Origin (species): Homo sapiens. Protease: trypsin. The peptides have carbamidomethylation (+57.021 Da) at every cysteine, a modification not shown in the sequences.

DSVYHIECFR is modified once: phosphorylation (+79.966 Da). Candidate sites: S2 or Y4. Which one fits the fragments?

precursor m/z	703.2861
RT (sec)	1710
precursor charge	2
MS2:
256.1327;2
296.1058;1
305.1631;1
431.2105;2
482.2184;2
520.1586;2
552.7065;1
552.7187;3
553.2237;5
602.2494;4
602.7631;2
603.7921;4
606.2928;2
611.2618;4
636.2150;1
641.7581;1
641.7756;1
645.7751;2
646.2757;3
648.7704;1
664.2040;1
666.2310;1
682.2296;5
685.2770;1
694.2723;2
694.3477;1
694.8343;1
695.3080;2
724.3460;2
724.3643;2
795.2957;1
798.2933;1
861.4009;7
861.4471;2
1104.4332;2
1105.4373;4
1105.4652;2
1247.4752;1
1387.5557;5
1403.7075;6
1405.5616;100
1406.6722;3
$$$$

Result: site Y4, DSVY(+79.97)HIECFR. Localization to Y4 is in line with y7++ at 552.7187, y8++ at 602.2494 and y7+ at 1104.4332; localization to S2 is not.

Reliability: confident, 99%
What each peak is:
y3+	482.2184
y4+	611.2618
y5+	724.3460
y6+	861.4009
y6++	431.2105
y7+	1104.4332
y7++	552.7187
y8++	602.2494
y9++	645.7751
b5+	682.2296
b6+	795.2957
y2-NH3+	305.1631
b5-H2O+	664.2040
p-H2O++	694.2723
p+	1405.5616
y9++ iso1	646.2757